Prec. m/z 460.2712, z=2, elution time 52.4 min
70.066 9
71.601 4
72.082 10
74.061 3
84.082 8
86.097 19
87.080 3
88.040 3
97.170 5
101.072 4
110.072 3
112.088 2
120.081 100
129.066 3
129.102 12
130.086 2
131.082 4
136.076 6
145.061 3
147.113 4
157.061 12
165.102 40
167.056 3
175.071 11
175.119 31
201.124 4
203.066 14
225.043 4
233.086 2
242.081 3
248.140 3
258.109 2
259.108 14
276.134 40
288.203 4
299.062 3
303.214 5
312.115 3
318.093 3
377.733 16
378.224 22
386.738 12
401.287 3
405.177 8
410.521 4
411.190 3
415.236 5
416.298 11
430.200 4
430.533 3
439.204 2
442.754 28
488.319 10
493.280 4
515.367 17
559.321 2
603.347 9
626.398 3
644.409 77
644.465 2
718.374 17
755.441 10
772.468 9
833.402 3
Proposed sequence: FQEVLKR
Conf.: 0.99
Modifications: none
Precursor mass error: -0.9 ppm
Explained intensity: 61%
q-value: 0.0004
Protein: Protein MON2 homolog (mon2, Q9VLT1)
Location: 1572-1578
Protein's organism: Drosophila melanogaster
Measured neutral mass: 918.528 Da
Fragment annotation: 175.119: y1 | 303.214: y2 | 416.298: y3 | 515.367: y4 | 644.409: y5 | 772.468: y6 | 386.738: y6^2 | 276.134: b2 | 405.177: b3 | 626.398: y5-18 | 755.441: y6-17 | 377.733: y6-18^2 | 378.224: y6-17^2 | 259.108: b2-17 | 248.140: a2 | 258.109: int QE | 72.082: immonium V | 84.082: immonium K-17 | 86.097: immonium L/I | 101.072: immonium Q | 112.088: immonium R-17 | 120.081: immonium F
Probable co-eluting peptide: SDDDSIIR, charge 2, m/z 460.72; its peaks: 203.066: b2 | 288.203: y2 | 318.093: b3 | 401.287: y3 | 488.319: y4 | 603.347: y5 | 718.374: y6 | 833.402: y7

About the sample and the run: Sample: Drosophila melanogaster. The sample: strain: S2R+; material: cells; genotype: control knockdown (lacZ dsRNA). Digestion of the proteins employed trypsin. Instrument used: Q Exactive Plus. Fragmentation used: HCD.